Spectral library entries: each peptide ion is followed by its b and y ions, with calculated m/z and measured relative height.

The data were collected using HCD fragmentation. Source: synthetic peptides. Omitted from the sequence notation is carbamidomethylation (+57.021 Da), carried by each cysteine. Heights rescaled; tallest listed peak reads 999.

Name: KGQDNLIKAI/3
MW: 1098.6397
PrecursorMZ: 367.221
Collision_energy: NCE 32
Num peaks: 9
132.102 255 y1+
186.124 198 b2+
203.139 91 y2+
314.182 273 b3+
331.234 999 y3+
429.209 409 b4+
444.318 359 y4+
543.252 442 b5+
656.336 113 b6+

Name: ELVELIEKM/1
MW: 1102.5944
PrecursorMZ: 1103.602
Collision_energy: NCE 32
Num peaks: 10
243.134 726 b2+
278.153 319 y2+
342.202 737 b3+
407.196 179 y3+
471.245 999 b4+
520.280 158 y4+
584.329 634 b5+
633.364 115 y5+
697.413 112 b6+
762.407 65 y6+

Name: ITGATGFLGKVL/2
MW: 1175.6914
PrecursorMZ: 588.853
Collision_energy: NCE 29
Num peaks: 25
132.102 121 y1+
215.139 811 b2+
231.170 234 y2+
272.160 146 b3+
343.198 156 b4+
359.265 92 y3+
416.287 328 y4+
417.758 10 y8++
444.245 55 b5+
473.771 59 b10++
501.267 31 b6+
523.306 148 b11++
529.371 192 y5+
532.311 77 y11++
648.335 138 b7+
676.439 94 y6+
733.461 327 y7+
761.419 99 b8+
818.441 58 b9+
834.508 417 y8+
905.545 92 y9+
946.536 143 b10+
962.567 999 y10+
1045.604 167 b11+
1063.615 491 y11+

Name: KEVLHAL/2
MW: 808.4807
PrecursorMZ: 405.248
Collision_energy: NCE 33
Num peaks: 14
132.102 243 y1+
203.139 340 y2+
258.145 96 b2+
304.182 999 b5++
339.700 141 b6++
340.198 893 y3+
341.200 81 y6++
357.213 56 b3+
453.282 318 y4+
470.297 389 b4+
552.350 153 y5+
607.356 236 b5+
678.393 31 b6+
681.393 243 y6+

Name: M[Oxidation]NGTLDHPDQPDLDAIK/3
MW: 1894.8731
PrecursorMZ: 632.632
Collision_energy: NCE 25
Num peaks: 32
147.113 163 y1+
260.197 45 y2+
262.086 356 b2+
319.107 69 b3+
331.234 134 y3+
386.216 272 y7++
393.166 41 b7++
420.155 45 b4+
446.261 34 y4+
499.206 58 b9++
533.239 9 b5+
556.285 499 y10++
559.345 136 y5+
563.235 61 b10++
624.815 148 y11++
648.266 29 b6+
669.275 25 b12++
674.372 43 y6+
682.328 269 y12++
725.817 12 b13++
738.870 378 y13++
771.425 455 y7+
783.330 67 b14++
785.325 91 b7+
789.394 312 y14++
817.905 999 y15++
874.926 374 y16++
899.483 55 y8+
997.404 13 b9+
1014.510 27 y9+
1111.563 160 y10+
1125.463 21 b10+

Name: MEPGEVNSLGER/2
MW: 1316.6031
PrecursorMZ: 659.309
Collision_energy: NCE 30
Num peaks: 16
175.119 25 y1+
261.090 85 b2+
304.162 6 y2+
361.183 48 y3+
474.267 28 y4+
529.267 999 y10++
544.207 2 b5+
561.299 56 y5+
593.789 3 y11++
643.276 2 b6+
675.342 141 y6+
774.410 101 y7+
903.453 48 y8+
960.474 139 y9+
1057.527 301 y10+
1186.570 3 y11+

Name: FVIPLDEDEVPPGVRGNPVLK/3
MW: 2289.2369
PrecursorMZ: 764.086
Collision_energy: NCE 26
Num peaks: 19
147.113 16 y1+
247.144 431 b2+
260.197 11 y2+
360.228 89 b3+
456.318 6 y4+
457.281 3 b4+
567.343 60 y11++
616.877 19 y12++
681.399 25 y13++
738.912 33 y14++
803.433 60 y15++
860.947 129 y16++
860.949 129 b16++
917.489 66 y17++
966.015 999 y18++
966.497 976 b18++
1022.557 94 y19++
1072.573 7 b20++
1133.679 80 y11+

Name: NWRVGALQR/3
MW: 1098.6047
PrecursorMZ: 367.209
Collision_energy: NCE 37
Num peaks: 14
175.119 958 y1+
208.634 39 y3++
229.119 8 b3++
301.130 18 b2+
303.178 999 y2+
400.248 691 y7++
416.262 642 y3+
457.231 67 b3+
487.299 223 y4+
493.288 176 y8++
544.320 532 y5+
613.320 20 b5+
643.389 365 y6+
797.442 5 b7+

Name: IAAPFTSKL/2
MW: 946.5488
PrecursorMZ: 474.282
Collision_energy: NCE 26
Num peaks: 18
132.102 32 y1+
185.128 876 b2+
256.166 298 b3+
260.197 31 y2+
298.176 13 y5++
346.703 557 y6++
353.218 4 b4+
382.221 325 y7++
408.734 5 b8++
448.277 98 y4+
500.287 5 b5+
595.345 129 y5+
601.334 4 b6+
688.366 7 b7+
692.398 999 y6+
763.435 727 y7+
816.461 20 b8+
834.472 483 y8+

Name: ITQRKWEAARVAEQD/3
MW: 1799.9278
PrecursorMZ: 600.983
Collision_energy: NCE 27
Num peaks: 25
134.045 248 y1+
215.139 104 b2+
262.103 144 y2+
314.200 26 b5++
391.146 24 y3+
407.240 179 b6++
471.761 214 b7++
499.299 24 b4+
507.280 71 b8++
561.251 14 y5+
587.778 37 y10++
620.849 93 b10++
627.394 119 b5+
670.383 70 b11++
705.902 309 b12++
717.353 23 y6+
729.876 36 y12++
770.423 999 b13++
788.390 97 y7+
793.905 226 y13++
834.452 542 b14++
844.429 383 y14++
859.427 171 y8+
988.469 109 y9+
1174.549 21 y10+

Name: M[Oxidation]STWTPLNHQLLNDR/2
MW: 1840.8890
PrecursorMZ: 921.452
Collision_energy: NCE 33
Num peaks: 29
175.119 201 y1+
235.075 389 b2+
290.146 41 y2+
336.122 151 b3+
404.189 117 y3+
448.241 17 y7++
505.262 26 y8++
517.273 143 y4+
522.202 25 b4+
561.804 17 y9++
610.331 376 y10++
623.249 34 b5+
630.357 146 y5+
660.855 130 y11++
753.894 34 y12++
758.416 154 y6+
804.418 55 y13++
847.934 25 y14++
895.474 212 y7+
1009.517 149 y8+
1084.488 7 b9+
1122.601 57 y9+
1212.547 19 b10+
1219.654 999 y10+
1320.702 208 y11+
1325.631 14 b11+
1438.715 7 b12+
1506.781 68 y12+
1607.829 17 y13+

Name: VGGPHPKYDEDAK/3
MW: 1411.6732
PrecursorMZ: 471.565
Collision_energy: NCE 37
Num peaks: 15
147.113 681 y1+
157.097 228 b2+
218.150 861 y2+
333.177 145 y3+
448.230 28 b5+
462.219 206 y4+
483.232 41 y8++
551.762 54 y9++
577.246 194 y5+
628.799 105 y11++
657.310 608 y12++
740.310 294 y6+
868.405 135 y7+
965.457 999 y8+
1102.516 81 y9+